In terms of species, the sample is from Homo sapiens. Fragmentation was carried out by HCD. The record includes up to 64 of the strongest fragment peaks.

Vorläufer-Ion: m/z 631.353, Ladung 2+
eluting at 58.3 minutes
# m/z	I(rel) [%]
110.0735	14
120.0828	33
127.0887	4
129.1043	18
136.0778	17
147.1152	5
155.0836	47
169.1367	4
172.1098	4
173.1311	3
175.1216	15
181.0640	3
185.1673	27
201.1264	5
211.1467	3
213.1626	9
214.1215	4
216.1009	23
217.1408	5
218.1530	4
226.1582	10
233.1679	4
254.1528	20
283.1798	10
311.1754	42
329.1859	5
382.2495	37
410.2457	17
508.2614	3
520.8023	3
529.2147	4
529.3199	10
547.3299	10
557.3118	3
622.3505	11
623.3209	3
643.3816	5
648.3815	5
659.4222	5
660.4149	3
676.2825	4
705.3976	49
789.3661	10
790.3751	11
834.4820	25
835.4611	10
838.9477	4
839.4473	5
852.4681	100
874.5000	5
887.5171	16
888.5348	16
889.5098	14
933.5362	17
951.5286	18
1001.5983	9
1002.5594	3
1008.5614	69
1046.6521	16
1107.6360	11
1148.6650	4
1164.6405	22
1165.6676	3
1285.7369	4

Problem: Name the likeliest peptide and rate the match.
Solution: PGVGVFGTSLTAR (firm, 99%)

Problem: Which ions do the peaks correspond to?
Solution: 175.12 (y1); 547.33 (y5); 648.38 (y6); 705.40 (y7); 852.47 (y8); 951.53 (y9); 1008.56 (y10); 1107.64 (y11); 1164.64 (y12); 155.08 (b2); 254.15 (b3); 311.18 (b4); 410.25 (b5); 557.31 (b6); 529.32 (y5-H2O); 933.54 (y9-H2O); 127.09 (a2); 226.16 (a3); 283.18 (a4); 382.25 (a5); 622.35 (prec-H2O++); 173.13 (internal-SL-CO); 201.13 (internal-SL); 214.12 (internal-GVG); 120.08 (imm. F)

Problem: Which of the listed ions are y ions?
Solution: y1, y5, y6, y7, y8, y9, y10, y11 and y12.

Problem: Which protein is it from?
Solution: Glucose-fructose oxidoreductase domain-containing protein 1 (GFOD1, Q9NXC2), residues 3 to 15.

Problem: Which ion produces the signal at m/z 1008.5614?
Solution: The ion observed at m/z 1008.5614 is y10. It represents the last 10 residues (GVFGTSLTAR), charge 1+.